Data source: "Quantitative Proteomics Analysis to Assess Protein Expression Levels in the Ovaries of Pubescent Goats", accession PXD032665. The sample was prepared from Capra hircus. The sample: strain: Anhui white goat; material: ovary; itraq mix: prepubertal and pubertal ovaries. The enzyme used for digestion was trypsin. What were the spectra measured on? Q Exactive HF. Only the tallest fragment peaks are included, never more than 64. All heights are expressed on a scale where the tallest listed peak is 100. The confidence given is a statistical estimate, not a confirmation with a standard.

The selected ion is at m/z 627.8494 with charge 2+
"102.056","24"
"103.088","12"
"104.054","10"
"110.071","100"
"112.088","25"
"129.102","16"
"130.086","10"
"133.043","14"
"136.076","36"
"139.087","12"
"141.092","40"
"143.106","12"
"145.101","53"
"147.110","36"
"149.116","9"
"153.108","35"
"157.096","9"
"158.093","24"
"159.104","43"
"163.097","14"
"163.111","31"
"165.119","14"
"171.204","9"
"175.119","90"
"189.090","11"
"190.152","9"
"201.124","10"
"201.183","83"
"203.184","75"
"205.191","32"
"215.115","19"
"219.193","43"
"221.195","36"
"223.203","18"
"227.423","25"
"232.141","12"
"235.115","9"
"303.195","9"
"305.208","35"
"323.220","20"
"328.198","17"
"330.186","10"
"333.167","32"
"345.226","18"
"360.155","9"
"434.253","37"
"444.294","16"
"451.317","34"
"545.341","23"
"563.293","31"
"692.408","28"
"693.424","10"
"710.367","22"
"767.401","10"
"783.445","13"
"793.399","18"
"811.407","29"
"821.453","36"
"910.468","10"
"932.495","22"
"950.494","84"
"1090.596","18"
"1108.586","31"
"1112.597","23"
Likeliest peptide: (itraq8)-EEFTVLGR
ID confidence: 0.99
Other possibilities: n/a
Modified residues: an iTRAQ 8-plex tag on the N-terminus; Formula: C49[13C]7H91N14[15N]O17; Precursor mass error: -6.4 ppm; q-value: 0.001; Neutral mass: 1253.684 Da; Residues the ladder does not order: none
Peak labels: 102.056 = E immonium, 112.088 = R-NH3 immonium, 158.093 = y1-NH3, 175.119 = y1, 215.115 = y2-NH3, 232.141 = y2, 328.198 = y3-NH3, 345.226 = y3, 434.253 = b1, 444.294 = y4, 545.341 = y5, 563.293 = b2, 692.408 = y6, 710.367 = b3, 793.399 = b4-H2O, 811.407 = b4, 821.453 = y7, 910.468 = b5